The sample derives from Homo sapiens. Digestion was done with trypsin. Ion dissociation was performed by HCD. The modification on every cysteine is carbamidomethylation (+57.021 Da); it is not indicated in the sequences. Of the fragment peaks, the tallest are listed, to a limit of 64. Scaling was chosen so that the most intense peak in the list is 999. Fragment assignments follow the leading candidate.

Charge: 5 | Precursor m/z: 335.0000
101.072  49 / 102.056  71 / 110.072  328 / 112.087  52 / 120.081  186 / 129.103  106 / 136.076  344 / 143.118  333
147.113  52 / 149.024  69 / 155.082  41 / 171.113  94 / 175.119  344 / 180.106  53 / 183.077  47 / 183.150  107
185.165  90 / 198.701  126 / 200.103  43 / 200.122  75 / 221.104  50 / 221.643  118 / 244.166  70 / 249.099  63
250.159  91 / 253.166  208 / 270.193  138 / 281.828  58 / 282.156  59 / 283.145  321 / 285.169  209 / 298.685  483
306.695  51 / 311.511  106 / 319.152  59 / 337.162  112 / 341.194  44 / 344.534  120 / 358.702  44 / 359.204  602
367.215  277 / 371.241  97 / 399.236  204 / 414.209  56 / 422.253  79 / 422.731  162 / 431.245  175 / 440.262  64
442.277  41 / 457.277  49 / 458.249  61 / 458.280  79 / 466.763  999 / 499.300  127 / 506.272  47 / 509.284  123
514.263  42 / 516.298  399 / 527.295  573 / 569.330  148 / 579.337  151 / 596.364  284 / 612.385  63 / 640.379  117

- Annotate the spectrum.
  y(1) = 175.119 | y(4)^2 = 250.159 | y(5) = 596.364 | y(5)^2 = 298.685 | y(6)^2 = 367.215 | y(7)^2 = 431.245 | y(8)^2 = 466.763 | y(8)^3 = 311.511 | y(9)^2 = 516.298 | y(9)^3 = 344.534 | b(2) = 270.193 | b(3) = 399.236 | b(3)^2 = 200.122 | b(5) = 527.295 | b(6) = 640.379 | b(10)^3 = 359.204 | y(5)-NH3 = 579.337 | y(6)-NH3^2 = 358.702 | y(7)-NH3^2 = 422.731 | y(8)-NH3^2 = 458.249 | b(2)-NH3 = 253.166 | b(5)-H2O = 509.284 | a(3) = 371.241 | a(5) = 499.300 | a(6) = 612.385 | internal GL-CO = 143.118 | internal GL = 171.113 | internal AQ = 200.103 | internal AQH = 337.162 | internal REAG = 414.209 | internal PPAR = 422.253 | Q immonium = 101.072 | E immonium = 102.056 | H immonium = 110.072 | R-NH3 immonium = 112.087

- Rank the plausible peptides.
  LREAGLVAQHPPARR (prob. 0.99)

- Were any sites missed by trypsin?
  2, on the C-terminal side of R2 and R14.